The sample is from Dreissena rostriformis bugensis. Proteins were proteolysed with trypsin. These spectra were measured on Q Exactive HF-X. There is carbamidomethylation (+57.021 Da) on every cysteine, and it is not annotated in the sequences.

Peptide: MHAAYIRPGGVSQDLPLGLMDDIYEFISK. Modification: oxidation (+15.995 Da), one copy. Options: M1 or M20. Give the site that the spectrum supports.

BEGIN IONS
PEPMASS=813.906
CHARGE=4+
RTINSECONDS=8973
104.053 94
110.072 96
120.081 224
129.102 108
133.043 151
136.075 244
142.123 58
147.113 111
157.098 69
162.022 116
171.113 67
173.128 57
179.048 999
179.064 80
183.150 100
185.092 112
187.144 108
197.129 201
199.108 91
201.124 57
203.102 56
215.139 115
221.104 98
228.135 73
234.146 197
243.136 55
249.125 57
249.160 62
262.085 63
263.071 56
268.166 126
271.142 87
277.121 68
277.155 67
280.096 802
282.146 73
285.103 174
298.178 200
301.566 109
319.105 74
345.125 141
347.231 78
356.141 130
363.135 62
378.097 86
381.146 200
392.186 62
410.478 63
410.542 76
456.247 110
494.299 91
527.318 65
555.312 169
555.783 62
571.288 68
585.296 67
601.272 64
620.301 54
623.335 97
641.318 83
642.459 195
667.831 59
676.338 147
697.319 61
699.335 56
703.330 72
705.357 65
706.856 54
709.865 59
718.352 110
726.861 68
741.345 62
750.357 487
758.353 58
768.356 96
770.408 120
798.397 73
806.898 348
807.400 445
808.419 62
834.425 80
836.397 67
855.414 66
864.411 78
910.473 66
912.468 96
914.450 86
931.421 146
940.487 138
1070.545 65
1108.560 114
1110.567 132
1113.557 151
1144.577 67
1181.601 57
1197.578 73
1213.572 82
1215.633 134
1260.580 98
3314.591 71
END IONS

Assigned site M1: M(ox)HAAYIRPGGVSQDLPLGLMDDIYEFISK. The observation of b2 at 285.103, b14²⁺ at 750.357 and b15²⁺ at 806.898 is consistent with M1 and inconsistent with M20.

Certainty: 0.99
Fragment ions:
750.357: b14²⁺
807.400: b15²⁺ 13C
806.898: b15²⁺
136.075: imm(Y)
120.081: imm(F)
234.146: y2
285.103: b2
940.487: b18²⁺
356.141: b3
268.166: internal PLG
147.113: y1
129.102: y1-H2O
221.104: b2-CH4SO
1260.580: y10
623.335: y5
110.072: imm(H)
104.053: imm(M)
494.299: y4
347.231: y3
798.397: b15-NH3²⁺
1197.578: y22²⁺
703.330: b6
585.296: b11²⁺
855.414: b16²⁺
741.345: b14-H2O²⁺
620.301: b12-NH3²⁺
706.856: y12-H2O²⁺